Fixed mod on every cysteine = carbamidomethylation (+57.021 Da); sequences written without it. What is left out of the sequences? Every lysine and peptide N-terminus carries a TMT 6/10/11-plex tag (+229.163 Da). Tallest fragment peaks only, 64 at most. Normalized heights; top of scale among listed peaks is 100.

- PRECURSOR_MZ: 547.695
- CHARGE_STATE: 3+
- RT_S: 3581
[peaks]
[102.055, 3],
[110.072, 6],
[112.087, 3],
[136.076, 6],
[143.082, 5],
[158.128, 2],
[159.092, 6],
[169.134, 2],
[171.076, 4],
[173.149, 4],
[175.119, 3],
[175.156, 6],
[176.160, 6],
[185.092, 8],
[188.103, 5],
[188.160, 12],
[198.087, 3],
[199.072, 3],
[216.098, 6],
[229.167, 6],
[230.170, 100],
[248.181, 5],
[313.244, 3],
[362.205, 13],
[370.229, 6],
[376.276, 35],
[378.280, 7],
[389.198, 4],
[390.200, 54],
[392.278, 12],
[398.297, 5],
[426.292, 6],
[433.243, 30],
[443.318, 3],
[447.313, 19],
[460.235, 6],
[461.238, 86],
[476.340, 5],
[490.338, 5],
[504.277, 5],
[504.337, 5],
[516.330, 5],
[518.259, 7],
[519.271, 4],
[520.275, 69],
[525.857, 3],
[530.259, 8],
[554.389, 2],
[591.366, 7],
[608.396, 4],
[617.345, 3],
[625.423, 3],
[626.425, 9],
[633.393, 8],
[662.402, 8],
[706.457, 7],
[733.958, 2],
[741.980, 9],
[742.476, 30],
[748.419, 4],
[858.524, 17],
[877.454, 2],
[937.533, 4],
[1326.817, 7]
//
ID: PVKPVASQK
Chance of being right: 99%
Also possible: -
Modifications: only the fixed ones
Molecular formula: C67[13C]12H136N15[15N]3O18
Matched intensity: 28%
Bonds covered: 6 of 8
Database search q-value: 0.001
Neutral mass: 1640.063 Da
Order taken from the database: P1-V2, P4-V5
Identified fragments:
cleaved tag 230.170
y1 376.276
b3 2+ 392.278
a2 398.297
b2 426.292
b5 2+ 490.338
y2 504.337
b6 2+ 525.857
y3 591.366
y7 2+ 608.396
y4 662.402
y6 858.524

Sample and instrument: In terms of species, the sample is from Canis lupus familiaris. Recorded for this sample: material: blood plasma. Digestion protease: trypsin. Instrument: Q Exactive Plus.